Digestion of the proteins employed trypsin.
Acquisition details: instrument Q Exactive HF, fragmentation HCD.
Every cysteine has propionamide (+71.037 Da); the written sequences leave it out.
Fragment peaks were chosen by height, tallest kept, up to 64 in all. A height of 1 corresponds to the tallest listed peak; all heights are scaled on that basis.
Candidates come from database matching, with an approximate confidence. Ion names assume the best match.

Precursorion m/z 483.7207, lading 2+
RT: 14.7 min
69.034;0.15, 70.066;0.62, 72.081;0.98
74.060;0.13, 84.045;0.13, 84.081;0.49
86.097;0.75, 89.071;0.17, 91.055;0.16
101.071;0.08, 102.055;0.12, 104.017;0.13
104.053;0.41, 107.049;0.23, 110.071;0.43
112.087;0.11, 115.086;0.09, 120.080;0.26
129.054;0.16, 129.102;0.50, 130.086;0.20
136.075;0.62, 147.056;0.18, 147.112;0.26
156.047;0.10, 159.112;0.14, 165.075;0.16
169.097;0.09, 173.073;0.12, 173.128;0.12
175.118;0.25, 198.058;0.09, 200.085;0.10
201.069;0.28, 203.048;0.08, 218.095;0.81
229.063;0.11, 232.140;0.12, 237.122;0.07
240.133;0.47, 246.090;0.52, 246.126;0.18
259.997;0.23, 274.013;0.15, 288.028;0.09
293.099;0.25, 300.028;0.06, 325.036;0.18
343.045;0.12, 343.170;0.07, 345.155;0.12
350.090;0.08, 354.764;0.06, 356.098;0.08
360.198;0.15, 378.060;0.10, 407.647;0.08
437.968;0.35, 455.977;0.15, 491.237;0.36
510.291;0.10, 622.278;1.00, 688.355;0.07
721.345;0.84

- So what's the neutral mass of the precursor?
  965.427 Da, i.e. (m/z − 1.00728) × 2.

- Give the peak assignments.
  72.08 is immonium V | 84.05 is immonium Q-NH3 | 101.07 is immonium Q | 104.05 is immonium M | 112.09 is immonium R-NH3 | 175.12 is y1 | 218.10 is a2 | 232.14 is y2 | 246.09 is b2 | 246.13 is y4 2+ | 343.17 is y3-NH3 | 345.16 is b3 | 360.20 is y3 | 491.24 is y4 | 622.28 is y5 | 721.35 is y6

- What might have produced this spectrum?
  ACVMMQGR
Posterior probability: 99%
Competing matches: nothing close

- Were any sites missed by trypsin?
  Missed sites: 0.